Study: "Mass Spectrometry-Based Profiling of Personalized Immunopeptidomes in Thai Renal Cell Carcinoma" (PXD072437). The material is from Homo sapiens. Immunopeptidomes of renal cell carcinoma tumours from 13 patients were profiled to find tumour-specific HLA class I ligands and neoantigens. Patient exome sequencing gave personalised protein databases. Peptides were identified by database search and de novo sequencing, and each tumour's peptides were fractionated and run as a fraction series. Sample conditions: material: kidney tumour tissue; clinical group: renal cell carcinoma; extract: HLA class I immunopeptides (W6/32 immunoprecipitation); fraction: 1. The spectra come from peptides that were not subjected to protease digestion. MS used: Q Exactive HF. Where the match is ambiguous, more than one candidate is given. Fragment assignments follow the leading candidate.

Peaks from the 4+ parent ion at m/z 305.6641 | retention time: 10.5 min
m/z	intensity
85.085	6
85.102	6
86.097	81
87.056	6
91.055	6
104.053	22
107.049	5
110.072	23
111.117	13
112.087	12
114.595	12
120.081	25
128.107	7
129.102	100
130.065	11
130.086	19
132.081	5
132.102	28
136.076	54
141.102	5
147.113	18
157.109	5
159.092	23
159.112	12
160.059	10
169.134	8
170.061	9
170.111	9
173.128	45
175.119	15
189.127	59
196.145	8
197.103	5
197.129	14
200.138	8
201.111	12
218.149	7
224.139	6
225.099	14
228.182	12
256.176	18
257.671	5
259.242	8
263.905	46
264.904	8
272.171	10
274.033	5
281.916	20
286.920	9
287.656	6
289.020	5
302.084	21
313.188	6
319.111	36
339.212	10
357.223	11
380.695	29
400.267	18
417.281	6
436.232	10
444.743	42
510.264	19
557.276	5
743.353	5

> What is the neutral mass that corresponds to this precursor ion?
M = (m/z − 1.00728) × 4 = 1218.627 Da.

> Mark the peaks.
86.097 is imm. L/I | 87.056 is imm. N | 104.053 is imm. M | 112.087 is imm. R-NH3 | 157.109 is y1-H2O | 159.092 is imm. W | 173.128 is a2 | 175.119 is y1 | 287.656 is y4++ | 380.695 is b6++ | 436.232 is y6-NH3++ | 444.743 is y6++ | 510.264 is y7++ | 557.276 is y4-NH3 | 743.353 is b6-NH3

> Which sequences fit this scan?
{"SIMKWNRER": "very strong"}

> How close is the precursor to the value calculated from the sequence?
Calc. m/z 305.6646, error -1.5 ppm.

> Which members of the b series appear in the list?
b6.

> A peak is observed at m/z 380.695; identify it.
m/z 380.695 is due to b6++, that is, the first 6 residues (SIMKWN), charge 2+.